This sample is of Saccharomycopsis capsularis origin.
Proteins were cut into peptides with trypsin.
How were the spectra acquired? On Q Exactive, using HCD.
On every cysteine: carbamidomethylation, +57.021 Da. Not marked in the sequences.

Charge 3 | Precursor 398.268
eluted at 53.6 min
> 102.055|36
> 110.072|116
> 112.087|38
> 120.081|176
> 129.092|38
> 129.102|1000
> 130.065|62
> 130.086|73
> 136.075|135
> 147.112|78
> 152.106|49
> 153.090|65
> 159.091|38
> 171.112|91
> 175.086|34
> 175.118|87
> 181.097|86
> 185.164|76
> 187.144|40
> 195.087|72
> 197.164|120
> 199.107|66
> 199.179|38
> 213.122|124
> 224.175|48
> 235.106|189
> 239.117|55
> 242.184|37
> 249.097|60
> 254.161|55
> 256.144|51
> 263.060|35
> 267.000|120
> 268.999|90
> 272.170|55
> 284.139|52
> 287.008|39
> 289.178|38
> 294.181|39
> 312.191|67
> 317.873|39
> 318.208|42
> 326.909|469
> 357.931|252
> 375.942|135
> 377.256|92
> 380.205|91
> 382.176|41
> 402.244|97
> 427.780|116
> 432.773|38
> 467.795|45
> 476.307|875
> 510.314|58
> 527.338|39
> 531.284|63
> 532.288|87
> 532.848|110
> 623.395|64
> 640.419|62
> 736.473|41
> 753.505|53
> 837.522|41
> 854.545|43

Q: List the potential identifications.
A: KLPTLIVRPR
Match probability: 99%

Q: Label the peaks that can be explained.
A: 112.087 (immonium R-NH3); 175.118 (y_1); 224.175 (b_2-H2O); 242.184 (b_2); 254.161 (y_2-H2O); 272.170 (y_2); 294.181 (internal LPT-H2O); 312.191 (internal LPT); 317.873 (y_8+++); 318.208 (y_8+++ isotope); 377.256 (y_6++); 427.780 (y_7++); 467.795 (y_8-NH3++); 476.307 (y_8++); 510.314 (y_4-NH3); 527.338 (y_4); 532.848 (y_9++); 623.395 (y_5-NH3); 640.419 (y_5); 736.473 (y_6-NH3); 753.505 (y_6); 837.522 (y_7-NH3); 854.545 (y_7)